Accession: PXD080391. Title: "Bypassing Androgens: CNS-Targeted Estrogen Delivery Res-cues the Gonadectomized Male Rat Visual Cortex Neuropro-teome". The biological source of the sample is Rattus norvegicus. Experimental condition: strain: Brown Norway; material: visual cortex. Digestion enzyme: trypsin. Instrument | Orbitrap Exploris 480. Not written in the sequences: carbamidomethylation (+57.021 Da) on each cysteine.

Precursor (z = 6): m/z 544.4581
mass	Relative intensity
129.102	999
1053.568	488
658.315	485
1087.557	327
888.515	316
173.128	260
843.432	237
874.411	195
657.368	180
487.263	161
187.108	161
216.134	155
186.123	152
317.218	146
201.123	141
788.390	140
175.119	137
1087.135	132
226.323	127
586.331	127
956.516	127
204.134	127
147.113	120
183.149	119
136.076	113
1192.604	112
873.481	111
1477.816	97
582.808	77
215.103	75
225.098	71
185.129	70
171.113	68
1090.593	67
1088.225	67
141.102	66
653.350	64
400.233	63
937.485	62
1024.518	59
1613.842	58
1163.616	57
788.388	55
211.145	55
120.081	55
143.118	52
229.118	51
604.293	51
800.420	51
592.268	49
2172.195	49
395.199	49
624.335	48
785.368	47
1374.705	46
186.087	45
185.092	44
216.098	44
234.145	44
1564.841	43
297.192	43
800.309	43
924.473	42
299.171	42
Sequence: SKSQQQLHSPALSPAHSPAKQPLGKPEQER (confidence 90%)
PTMs: none; Error: +1.1 ppm; Backbone bonds with an ion: 13 of 29; From protein: Protein bassoon (Bsn, O88778); Residues: 233-262; Taxon: Rattus norvegicus; Neutral mass: 3260.705 Da; Residues whose order the peaks leave open: S1-K2, S3-L7, P10-A11, S13-H16, P18-Q21, G24-K25, P26-E29
Peaks accounted for:
175.119 → y1
216.134 → b2
297.192 → int PAK
582.808 → y10-17^2
653.350 → b12^2
658.315 → y5
800.420 → b7
843.432 → y7
937.485 → b8
956.516 → y8
1024.518 → b9
1053.568 → y9
1163.616 → y10-18
1192.604 → b11
1374.705 → b13-18
1477.816 → y13
1564.841 → y14
Apparently also in the isolation window: IANPVEGSSGR [z=2] - b2 185.129, b3 299.171, y6 592.268, b6 624.335, y8 788.390